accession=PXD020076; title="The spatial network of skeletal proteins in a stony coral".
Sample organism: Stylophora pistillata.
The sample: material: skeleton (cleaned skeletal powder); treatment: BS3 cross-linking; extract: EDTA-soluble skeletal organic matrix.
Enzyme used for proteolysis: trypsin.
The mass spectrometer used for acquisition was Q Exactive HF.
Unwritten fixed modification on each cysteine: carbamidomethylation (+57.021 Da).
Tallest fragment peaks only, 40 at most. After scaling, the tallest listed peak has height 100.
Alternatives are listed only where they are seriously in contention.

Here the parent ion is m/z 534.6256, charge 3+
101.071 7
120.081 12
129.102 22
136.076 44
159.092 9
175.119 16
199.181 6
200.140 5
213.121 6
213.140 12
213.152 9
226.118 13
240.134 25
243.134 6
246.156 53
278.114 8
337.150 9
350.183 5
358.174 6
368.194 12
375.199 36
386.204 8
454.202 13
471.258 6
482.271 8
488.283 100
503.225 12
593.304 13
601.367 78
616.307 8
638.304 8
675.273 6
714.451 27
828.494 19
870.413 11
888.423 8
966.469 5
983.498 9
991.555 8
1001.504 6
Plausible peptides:
1. EKQPQYNLLIEAR, 99%
Mass error: -1.5 ppm | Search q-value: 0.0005 | Observed mass: 1600.855 Da
Fragment assignments: 175.119 = y1; 246.156 = y2; 375.199 = y3; 488.283 = y4; 601.367 = y5; 714.451 = y6; 828.494 = y7; 991.555 = y8; 386.204 = b3; 888.423 = b7; 1001.504 = b8; 358.174 = y3-NH3; 471.258 = y4-NH3; 240.134 = b2-H2O; 368.194 = b3-H2O; 593.304 = b5-H2O; 870.413 = b7-H2O; 983.498 = b8-H2O; 226.118 = int(QP); 243.134 = int(IE); 278.114 = int(YN); 482.271 = int(KQPQ); 503.225 = int(PQYN); 616.307 = int(PQYNL); 101.071 = Imm-Q; 136.076 = Imm-Y